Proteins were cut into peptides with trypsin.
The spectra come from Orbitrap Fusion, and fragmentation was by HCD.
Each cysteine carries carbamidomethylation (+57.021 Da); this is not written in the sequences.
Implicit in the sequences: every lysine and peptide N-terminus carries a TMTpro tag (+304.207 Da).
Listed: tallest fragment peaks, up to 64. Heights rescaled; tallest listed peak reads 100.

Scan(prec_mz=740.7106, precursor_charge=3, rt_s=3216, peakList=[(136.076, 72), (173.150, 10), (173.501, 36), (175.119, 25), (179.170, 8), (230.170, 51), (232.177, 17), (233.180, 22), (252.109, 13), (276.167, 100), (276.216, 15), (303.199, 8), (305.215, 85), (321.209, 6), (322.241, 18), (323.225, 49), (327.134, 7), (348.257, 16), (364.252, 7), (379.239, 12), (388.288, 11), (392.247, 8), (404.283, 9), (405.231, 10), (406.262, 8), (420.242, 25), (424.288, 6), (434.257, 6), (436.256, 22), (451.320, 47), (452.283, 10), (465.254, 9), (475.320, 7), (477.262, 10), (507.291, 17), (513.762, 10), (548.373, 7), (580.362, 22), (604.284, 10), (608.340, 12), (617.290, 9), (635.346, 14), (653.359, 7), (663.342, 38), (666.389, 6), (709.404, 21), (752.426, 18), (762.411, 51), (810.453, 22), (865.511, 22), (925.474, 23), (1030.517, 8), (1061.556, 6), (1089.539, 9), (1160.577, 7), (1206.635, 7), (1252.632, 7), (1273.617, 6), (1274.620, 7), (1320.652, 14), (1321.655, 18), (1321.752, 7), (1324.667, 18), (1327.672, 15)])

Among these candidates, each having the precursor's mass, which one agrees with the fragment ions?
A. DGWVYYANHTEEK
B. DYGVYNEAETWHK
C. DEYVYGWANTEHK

(A)

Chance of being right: 0.99
Identified fragments: cleaved tag (305.215), Imm-Y (136.076), b4 (762.411), y1 (451.320), b3 (663.342), b1 (420.242), b5 (925.474), y2 (580.362), y4 (810.453), y3 (709.404), a3 (635.346), b2 (477.262), y5-H2O++ (465.254), a1 (392.247), b8 M+1 (1274.620), b8 (1273.617), y6 (1061.556)